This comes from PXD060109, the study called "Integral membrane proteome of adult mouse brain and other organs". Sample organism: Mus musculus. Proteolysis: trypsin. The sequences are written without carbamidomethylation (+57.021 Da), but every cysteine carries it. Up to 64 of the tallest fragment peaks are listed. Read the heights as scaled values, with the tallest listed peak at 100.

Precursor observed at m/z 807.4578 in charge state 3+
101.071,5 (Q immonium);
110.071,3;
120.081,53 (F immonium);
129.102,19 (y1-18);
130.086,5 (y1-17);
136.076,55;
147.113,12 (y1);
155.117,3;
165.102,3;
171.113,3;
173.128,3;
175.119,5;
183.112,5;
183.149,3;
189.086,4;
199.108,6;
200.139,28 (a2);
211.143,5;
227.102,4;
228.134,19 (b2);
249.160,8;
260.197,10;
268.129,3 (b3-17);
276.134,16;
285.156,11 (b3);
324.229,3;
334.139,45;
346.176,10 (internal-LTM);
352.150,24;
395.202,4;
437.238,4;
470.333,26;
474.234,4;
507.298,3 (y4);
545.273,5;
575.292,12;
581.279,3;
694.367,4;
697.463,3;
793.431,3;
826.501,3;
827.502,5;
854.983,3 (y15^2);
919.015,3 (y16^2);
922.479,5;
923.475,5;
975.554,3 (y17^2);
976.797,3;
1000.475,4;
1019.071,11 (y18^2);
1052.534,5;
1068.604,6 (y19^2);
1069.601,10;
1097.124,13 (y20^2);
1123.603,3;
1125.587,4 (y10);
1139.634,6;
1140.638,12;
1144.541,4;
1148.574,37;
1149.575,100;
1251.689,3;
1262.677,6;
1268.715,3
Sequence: NLGVSIQLQTLKAESFALTMKK (0.90)
Molecular formula: C108H186N28O32S; Error: +0.3 ppm; Share of listed intensity explained: 30%; Bonds covered: 9 of 21; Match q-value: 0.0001; Taxon: Mus musculus; Order taken from the database: N1-L2, L8-K12, A13-L18, T19-K21
Looks chimeric with: TSYIPEEVLWGYR/2 at m/z 806.91, with 175.12 y1 | 189.09 b2 | 352.15 b3 | 395.20 y3 | 581.28 y4 | 694.37 y5 | 793.43 y6 | 922.48 y7 | 1148.57 y9